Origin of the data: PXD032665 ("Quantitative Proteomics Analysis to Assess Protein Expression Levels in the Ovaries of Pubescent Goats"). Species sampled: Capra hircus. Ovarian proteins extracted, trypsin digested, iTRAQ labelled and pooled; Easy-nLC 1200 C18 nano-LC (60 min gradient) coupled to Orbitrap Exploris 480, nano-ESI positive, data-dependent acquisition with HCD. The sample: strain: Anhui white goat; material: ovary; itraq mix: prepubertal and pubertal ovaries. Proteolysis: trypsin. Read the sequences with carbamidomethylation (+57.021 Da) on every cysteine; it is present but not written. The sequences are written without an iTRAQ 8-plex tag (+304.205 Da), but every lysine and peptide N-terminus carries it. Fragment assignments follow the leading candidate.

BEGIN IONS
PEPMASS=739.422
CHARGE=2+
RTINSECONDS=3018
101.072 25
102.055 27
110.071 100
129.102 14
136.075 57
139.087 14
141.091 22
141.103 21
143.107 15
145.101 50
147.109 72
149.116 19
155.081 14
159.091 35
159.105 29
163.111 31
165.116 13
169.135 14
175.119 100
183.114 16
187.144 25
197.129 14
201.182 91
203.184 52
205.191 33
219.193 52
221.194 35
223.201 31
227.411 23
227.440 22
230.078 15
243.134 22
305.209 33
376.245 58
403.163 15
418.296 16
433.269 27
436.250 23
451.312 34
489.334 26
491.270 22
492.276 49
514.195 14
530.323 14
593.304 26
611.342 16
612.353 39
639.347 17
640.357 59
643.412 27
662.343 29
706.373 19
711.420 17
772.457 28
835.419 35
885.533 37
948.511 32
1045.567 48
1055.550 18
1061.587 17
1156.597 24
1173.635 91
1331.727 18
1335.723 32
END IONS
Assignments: 175.12 = y1 +R, 530.32 = y4 +LLE, 643.41 = y5 +L, 772.46 = y6 +E, 885.53 = y7 +L, 1045.57 = y8 +C, 433.27 = b1 +Q, 593.30 = b2 +C, 706.37 = b3 +L, 835.42 = b4 +E, 948.51 = b5 +L, 1061.59 = b6 +L, 101.07 = immonium Q, 102.06 = immonium E, 305.21 = cleaved tag
Possible identities:
#1 QCLELLLER | 99%
Bonds covered: 7 of 8 | Measured neutral mass: 1476.829 Da | Residues the ladder does not order: L7-E8